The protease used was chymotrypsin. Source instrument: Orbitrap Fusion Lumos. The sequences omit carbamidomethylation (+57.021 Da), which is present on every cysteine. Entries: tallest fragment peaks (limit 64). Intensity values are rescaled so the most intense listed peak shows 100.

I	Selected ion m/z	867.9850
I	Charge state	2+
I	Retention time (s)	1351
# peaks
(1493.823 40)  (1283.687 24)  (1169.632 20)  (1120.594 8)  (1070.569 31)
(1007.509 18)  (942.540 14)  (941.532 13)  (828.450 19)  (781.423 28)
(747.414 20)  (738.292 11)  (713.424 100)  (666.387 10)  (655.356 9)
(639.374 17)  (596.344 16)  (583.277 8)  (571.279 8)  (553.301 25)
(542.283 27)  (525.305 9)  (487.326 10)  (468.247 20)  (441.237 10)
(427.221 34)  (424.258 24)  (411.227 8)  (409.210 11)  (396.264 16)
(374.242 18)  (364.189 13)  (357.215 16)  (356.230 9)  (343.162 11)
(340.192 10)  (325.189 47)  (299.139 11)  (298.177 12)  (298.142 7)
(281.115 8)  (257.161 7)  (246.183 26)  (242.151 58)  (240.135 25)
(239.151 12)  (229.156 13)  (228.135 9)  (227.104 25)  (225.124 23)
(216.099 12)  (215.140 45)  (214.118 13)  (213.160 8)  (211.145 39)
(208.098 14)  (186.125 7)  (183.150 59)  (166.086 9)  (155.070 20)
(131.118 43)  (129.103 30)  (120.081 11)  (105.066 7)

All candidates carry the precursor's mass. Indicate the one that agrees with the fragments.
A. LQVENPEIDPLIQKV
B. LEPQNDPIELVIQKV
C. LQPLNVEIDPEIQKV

It's C: LQPLNVEIDPEIQKV.

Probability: 99%
Ion assignments:
225.124  b(2)-NH3
229.156  y(2)-NH3
242.151  b(2)
246.183  y(2)
325.189  int PLN
343.162  int NVE
356.230  y(3)-H2O
357.215  y(3)-NH3
374.242  y(3)
424.258  int PLNV
468.247  int PEIQ
487.326  y(4)
553.301  int PLNVE
596.344  int PEIQK
666.387  int PLNVEI
713.424  y(6)
747.414  y(13)²⁺
828.450  y(7)
941.532  y(8)
942.540  y(8)+i
1070.569  y(9)
1169.632  y(10)
1283.687  y(11)
1493.823  y(13)